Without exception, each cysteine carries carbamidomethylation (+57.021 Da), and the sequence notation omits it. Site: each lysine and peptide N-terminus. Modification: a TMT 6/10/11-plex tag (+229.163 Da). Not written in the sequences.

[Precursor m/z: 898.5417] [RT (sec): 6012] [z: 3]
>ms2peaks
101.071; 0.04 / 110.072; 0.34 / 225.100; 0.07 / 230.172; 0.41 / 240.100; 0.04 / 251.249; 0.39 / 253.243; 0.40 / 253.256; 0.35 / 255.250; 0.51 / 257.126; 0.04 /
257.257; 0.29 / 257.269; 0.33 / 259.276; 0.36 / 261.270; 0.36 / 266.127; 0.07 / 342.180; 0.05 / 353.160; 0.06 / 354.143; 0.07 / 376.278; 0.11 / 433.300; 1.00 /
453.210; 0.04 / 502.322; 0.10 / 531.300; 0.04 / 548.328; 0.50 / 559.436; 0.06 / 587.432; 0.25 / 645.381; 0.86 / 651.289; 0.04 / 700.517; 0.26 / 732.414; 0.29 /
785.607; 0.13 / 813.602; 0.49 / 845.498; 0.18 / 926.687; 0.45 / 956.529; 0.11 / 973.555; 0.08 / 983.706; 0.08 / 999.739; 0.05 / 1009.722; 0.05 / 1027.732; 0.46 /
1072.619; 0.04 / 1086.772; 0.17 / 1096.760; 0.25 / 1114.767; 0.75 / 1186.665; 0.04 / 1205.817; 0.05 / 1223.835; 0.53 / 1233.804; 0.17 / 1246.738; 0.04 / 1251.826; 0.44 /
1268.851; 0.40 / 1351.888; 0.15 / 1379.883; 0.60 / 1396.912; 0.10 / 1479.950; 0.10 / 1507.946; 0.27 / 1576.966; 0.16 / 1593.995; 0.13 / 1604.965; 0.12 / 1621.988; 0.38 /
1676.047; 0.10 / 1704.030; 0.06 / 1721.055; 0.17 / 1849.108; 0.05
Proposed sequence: KLILTSHQQNVQLSPN[Deamidated]GK (very strong)
Chemical formula: C111[13C]12H208N29[15N]3O34; Measured neutral mass: 2692.603 Da; Stretches of unproven order: none
Assignments: 376.278 [y1], 433.300 [y2], 548.328 [y3], 645.381 [y4], 732.414 [y5], 845.498 [y6], 973.555 [y7], 1072.619 [y8], 1186.665 [y9], 587.432 [b1], 700.517 [b2], 813.602 [b3], 926.687 [b4], 1027.732 [b5], 1114.767 [b6], 1251.826 [b7], 1379.883 [b8], 1507.946 [b9], 1621.988 [b10], 1721.055 [b11], 1849.108 [b12], 531.300 [y3-NH3], 956.529 [y7-NH3], 1009.722 [b5-H2O], 1096.760 [b6-H2O], 1604.965 [b10-NH3], 1704.030 [b11-NH3], 559.436 [a1], 785.607 [a3], 999.739 [a5], 1086.772 [a6], 1223.835 [a7], 1351.888 [a8], 1479.950 [a9], 1593.995 [a10], 225.100 [internal SH], 257.126 [internal QQ], 266.127 [internal HQ], 342.180 [internal QNV], 353.160 [internal SHQ], 101.071 [Q immonium], 110.072 [H immonium], 230.172 [whole tag]

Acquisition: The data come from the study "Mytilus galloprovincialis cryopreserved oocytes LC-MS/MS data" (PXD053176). The origin of the sample is Mytilus galloprovincialis. Experimental condition: material: oocytes; multiplexed conditions: seawater control, DMSO 1.5 M, ethylene glycol 1.5 M, each cryoprotectant with flash freezing or monitored slow freezing; fraction: 8. Peptides were generated by digestion with trypsin. Which instrument? LTQ Orbitrap Elite.